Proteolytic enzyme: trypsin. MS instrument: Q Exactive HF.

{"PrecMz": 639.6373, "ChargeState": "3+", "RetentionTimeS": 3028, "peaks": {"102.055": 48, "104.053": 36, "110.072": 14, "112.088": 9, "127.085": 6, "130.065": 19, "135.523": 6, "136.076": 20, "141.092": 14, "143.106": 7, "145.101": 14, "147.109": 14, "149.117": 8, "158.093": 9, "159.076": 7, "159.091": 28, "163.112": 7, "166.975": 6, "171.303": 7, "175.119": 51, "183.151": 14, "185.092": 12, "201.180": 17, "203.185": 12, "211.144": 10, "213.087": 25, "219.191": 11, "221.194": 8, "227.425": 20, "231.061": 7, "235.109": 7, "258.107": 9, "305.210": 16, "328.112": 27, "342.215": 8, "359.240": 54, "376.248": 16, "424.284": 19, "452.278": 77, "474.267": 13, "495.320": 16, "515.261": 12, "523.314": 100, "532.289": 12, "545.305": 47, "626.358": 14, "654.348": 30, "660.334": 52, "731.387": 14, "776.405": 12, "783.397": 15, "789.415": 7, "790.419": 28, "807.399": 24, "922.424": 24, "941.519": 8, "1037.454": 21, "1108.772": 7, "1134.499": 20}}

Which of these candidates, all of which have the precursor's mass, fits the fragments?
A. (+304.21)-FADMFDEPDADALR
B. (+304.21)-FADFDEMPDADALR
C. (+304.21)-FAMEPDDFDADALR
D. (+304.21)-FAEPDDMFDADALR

Answer C: (+304.21)-FAMEPDDFDADALR. Compare the matched b and y ions: 7 for A, 7 for B, 12 for C and 8 for D.

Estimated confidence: secure, 99%
Assigned peaks:
175.12  y1
359.24  y3
474.27  y4
545.31  y5
660.33  y6
807.40  y7
922.42  y8
1037.45  y9
1134.50  y10
452.28  b1
523.31  b2
783.40  b4
158.09  y1-NH3
342.22  y3-NH3
424.28  a1
495.32  a2
626.36  a3
185.09  internal PD-CO
213.09  internal PD
231.06  internal DD
258.11  internal ADA
328.11  internal PDD
102.06  immonium E
104.05  immonium M
112.09  immonium R-NH3